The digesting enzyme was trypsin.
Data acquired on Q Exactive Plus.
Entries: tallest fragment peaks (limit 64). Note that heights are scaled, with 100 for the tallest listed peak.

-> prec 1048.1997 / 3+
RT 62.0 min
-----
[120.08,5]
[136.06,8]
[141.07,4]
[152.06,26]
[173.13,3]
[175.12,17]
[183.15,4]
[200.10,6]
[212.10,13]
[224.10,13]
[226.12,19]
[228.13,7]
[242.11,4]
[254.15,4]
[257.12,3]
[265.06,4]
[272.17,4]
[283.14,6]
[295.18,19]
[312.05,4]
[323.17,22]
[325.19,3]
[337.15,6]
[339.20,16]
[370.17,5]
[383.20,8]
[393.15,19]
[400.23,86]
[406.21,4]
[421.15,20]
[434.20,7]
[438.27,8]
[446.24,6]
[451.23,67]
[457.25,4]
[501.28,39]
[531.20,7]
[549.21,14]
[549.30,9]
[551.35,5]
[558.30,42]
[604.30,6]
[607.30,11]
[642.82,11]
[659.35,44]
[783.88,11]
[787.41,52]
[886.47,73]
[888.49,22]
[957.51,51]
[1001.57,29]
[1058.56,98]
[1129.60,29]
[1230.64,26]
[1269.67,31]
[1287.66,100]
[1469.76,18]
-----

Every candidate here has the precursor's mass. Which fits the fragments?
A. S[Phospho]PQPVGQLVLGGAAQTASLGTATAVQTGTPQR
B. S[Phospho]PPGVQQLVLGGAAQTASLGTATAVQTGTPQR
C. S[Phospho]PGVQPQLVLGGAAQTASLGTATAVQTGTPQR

C

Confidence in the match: 0.99
Assignments:
175.12: y1
200.10: internal AQ
224.10: b3-H3PO4
226.12: internal QP
228.13: internal VQ
254.15: internal PGV
257.12: internal GGAA
265.06: b2
323.17: b4-H3PO4
325.19: internal VQP
339.20: internal PQL
383.20: y3-NH3
393.15: a4
400.23: y3
421.15: b4
438.27: internal PQLV
451.23: b5-H3PO4
501.28: y4
531.20: b5-H2O
549.21: b5
551.35: internal PQLVL
558.30: y5
659.35: y6
787.41: y7
886.47: y8
888.49: b9-H3PO4
957.51: y9
1001.57: b10-H3PO4
1058.56: y10
1129.60: y11
1230.64: y12
1287.66: y13
1469.76: y15-H2O